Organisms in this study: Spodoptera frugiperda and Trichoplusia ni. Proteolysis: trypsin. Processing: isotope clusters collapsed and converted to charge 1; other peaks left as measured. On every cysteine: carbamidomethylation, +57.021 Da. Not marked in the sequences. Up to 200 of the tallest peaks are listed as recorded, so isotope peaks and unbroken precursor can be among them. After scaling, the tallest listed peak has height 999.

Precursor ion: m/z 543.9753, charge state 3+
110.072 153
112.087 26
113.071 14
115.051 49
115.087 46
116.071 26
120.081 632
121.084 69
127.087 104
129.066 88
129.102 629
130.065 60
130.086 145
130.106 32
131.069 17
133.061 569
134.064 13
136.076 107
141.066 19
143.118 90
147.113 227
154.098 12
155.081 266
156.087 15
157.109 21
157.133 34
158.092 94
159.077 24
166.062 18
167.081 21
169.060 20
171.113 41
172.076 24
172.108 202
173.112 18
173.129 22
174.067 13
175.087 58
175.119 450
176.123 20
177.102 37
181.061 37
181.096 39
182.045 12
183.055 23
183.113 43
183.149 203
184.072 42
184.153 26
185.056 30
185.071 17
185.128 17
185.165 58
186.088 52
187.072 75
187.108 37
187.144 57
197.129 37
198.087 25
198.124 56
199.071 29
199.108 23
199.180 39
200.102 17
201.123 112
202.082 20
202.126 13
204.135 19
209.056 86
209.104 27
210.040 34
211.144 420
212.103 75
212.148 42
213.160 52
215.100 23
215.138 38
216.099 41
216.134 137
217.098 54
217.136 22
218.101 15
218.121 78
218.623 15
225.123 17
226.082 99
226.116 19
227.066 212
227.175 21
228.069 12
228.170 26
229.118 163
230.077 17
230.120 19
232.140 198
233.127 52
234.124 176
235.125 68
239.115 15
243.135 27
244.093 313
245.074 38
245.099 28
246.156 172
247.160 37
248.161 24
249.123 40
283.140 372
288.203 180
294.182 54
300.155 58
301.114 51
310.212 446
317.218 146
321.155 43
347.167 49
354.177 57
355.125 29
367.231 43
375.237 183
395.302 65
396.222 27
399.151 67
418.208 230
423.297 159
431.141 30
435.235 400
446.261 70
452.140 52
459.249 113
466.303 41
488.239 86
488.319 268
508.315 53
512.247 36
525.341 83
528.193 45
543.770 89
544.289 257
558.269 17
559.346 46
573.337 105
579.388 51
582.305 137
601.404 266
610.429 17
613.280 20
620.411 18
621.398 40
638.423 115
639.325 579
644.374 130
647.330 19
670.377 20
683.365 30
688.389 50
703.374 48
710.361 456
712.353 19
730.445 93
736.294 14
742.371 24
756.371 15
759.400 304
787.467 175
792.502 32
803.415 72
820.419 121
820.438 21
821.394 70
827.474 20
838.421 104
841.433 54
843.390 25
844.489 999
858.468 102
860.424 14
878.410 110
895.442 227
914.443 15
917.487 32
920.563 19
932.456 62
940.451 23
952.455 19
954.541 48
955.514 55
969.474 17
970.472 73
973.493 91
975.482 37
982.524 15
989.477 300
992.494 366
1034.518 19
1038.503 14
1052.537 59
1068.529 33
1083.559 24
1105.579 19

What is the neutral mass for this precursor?
The neutral mass is 1628.904 Da, from (m/z − 1.00728) × 3.

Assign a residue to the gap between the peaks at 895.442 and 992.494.
Delta = 97.052; match: proline (P) (residue mass 97.053).

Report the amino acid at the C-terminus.
Arginine, R.

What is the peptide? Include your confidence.
1) SKPLVLPGQAGFPYR (0.98)

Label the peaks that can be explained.
Imm-F 120.081 | y5 639.325 | y6 710.361 | y1 175.119 | internal-PLV 310.212 | y3 435.235 | y4-17(2+) 283.140 | y9 992.494 | y3-17 418.208 | y8 895.442 | internal-PLVL 423.297 | b2 216.134 | y4 582.305 | b6 638.423 | y8-17 878.410 | Imm-Y 136.076 | y7 838.421 | y1-17 158.092 | y9-17(2+) 488.239 | b5 525.341 | y3(2+) 218.121 | y7-17 821.394 | Imm-F iso1 121.084 | internal-PGQA 354.177 | b2-18 198.124 | b5-17 508.315 | y2-17 321.155 | b6-17 621.398 | b8 792.502 | internal-LPGQ 396.222 | Imm-R-17 112.087 | b2-17 199.108 | b2 iso1 217.136 | y1-18 157.109 | y1 iso1 176.123 | y10 1105.579 | b9 920.563 | b6-18 620.411 | internal-PGQAGF 558.269 | a6 610.429 | y3(2+) iso1 218.623